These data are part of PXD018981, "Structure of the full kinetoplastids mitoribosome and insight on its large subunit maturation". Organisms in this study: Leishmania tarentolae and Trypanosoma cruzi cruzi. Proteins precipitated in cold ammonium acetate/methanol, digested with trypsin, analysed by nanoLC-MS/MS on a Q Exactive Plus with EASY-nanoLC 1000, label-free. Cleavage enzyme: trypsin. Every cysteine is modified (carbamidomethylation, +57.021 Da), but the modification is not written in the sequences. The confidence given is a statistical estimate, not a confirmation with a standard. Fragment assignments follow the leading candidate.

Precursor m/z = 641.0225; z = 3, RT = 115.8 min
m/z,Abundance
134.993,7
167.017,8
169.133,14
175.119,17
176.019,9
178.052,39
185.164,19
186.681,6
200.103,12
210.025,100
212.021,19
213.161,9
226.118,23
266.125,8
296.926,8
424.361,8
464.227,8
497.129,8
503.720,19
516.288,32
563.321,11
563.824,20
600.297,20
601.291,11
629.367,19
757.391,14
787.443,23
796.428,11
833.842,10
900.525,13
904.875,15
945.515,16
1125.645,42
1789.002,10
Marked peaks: y1 at 175.12; y5 at 516.29; y6 at 629.37; y8 at 787.44; y9 at 900.53; y11 at 1125.65; y11²⁺ at 563.32; b2 at 213.16; b6 at 600.30; b8 at 796.43; a2 at 185.16
Rank 1: VIDGSQPVPQLSAIGNAVR (90%)
Molecular formula: C83H141N25O27 | Theoretical neutral mass: 1920.0429 Da | Intensity explained: 36% | Bonds covered: 8 of 18 | Order not shown by the fragments: V1-I2, D3-Q6, P7-V8, P9-Q10, S12-A13, G15-V18